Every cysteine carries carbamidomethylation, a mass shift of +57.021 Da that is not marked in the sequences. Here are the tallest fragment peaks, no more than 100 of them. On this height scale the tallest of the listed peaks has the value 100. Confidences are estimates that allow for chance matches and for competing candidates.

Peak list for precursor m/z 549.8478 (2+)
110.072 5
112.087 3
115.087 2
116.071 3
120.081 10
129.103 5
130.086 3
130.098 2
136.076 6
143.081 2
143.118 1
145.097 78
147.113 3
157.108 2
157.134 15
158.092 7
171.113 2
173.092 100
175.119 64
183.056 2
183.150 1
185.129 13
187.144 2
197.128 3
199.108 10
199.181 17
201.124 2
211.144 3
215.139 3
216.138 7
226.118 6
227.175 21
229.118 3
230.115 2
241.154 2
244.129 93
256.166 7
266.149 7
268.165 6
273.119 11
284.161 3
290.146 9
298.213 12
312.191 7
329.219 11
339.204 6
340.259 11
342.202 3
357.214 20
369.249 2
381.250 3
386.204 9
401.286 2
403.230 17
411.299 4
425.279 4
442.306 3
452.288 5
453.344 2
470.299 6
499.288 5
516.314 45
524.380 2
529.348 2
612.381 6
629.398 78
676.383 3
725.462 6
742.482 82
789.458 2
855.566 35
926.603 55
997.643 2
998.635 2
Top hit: TAALLILLDR
How sure: 99%
Mass error: +0.2 ppm; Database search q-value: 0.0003; Precursor neutral mass: 1097.681 Da; Order taken from the database: none
Peak labels:
175.119	y1
290.146	y2
403.230	y3
516.314	y4
629.398	y5
742.482	y6
855.566	y7
926.603	y8
997.643	y9
173.092	b2
244.129	b3
357.214	b4
470.299	b5
157.108	y1-H2O
158.092	y1-NH3
273.119	y2-NH3
386.204	y3-NH3
499.288	y4-NH3
725.462	y6-NH3
226.118	b3-H2O
339.204	b4-H2O
452.288	b5-H2O
145.097	a2
329.219	a4
442.306	a5
115.087	internal AA-CO
143.081	internal AA
157.134	internal AL-CO
185.129	internal AL
199.181	internal LL-CO
201.124	internal LD-CO
227.175	internal LL
229.118	internal LD
256.166	internal AAL
298.213	internal ALL
340.259	internal LLI
342.202	internal LLD
369.249	internal AALL
411.299	internal ALLI
453.344	internal LLIL
112.087	immonium R-NH3

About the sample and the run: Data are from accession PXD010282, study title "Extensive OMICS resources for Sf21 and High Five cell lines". Species in the dataset: Spodoptera frugiperda and Trichoplusia ni. Sample details: strain: Sf21; material: cells; extract: tryptic peptides, high pH reversed-phase prefractionated; method: MaxQuant Andromeda peak list, HCD FTMS. Enzymatic digestion was performed using trypsin. The peak lists were processed by MaxQuant, which moves fragments of known charge to their 1+ m/z.